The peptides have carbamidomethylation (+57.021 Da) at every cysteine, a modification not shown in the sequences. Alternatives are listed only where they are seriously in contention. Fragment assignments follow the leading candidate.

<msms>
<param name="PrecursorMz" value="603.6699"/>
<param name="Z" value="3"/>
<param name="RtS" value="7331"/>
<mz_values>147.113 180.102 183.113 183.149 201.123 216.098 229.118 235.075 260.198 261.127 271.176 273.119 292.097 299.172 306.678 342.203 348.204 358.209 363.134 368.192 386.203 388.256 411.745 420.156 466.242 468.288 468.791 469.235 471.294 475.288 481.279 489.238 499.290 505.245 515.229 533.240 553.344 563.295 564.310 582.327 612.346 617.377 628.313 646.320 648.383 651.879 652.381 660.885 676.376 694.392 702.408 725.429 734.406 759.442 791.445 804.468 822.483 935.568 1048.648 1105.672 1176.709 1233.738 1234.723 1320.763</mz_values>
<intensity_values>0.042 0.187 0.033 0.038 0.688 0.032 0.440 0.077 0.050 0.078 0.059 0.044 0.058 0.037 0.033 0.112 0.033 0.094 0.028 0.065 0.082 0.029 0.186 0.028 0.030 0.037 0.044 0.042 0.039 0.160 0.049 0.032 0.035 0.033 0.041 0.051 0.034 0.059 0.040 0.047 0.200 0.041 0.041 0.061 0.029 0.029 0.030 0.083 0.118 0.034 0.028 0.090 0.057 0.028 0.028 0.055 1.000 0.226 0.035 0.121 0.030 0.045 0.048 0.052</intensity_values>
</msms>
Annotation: y1 = 147.113 | a2 = 201.123 | internal-SQ = 216.098 | b2 = 229.118 | internal-M[Oxidation]S = 235.075 | y2 = 260.198 | internal-LM[Oxidation] = 261.127 | internal-SGAG = 273.119 | internal-M[Oxidation]SG = 292.097 | internal-GAGL = 299.172 | y5²⁺ = 306.678 | b3 = 342.203 | internal-PLH = 348.204 | internal-M[Oxidation]SGA = 363.134 | y3 = 388.256 | y7²⁺ = 411.745 | internal-LHSQ = 466.242 | y8²⁺ = 468.288 | y8²⁺ isotope = 468.791 | y4 = 475.288 | b4 = 489.238 | y10²⁺ = 553.344 | internal-PLHSQ = 563.295 | y5 = 612.346 | y13-H2O²⁺ = 651.879 | y13-H2O²⁺ isotope = 652.381 | y13²⁺ = 660.885 | internal-PLHSQL = 676.376 | y14-CH4SO²⁺ = 702.408 | y6 = 725.429 | y14²⁺ = 734.406 | y7-H2O = 804.468 | y7 = 822.483 | y8 = 935.568 | y9 = 1048.648 | y10 = 1105.672 | y11 = 1176.709 | y12 = 1233.738 | y13 = 1320.763
Sequence: DLLM[Oxidation]SGAGLLPLHSQLK
How sure: high, 99%
Mods: oxidation on M4
Elemental formula: C80H137N21O24S
Calculated mass: 1807.9866 Da
Precursor mass error: +0.7 ppm
Intensity explained: 78%
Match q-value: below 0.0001
Organism: Bdellovibrio bacteriovorus

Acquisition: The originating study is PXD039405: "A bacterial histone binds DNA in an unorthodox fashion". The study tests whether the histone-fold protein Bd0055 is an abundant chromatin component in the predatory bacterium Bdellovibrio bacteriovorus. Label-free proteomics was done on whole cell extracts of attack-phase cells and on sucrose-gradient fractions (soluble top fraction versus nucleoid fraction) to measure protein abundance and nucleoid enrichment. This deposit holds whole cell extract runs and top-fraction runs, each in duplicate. Digestion was done with trypsin. The peptide ions were fragmented by HCD.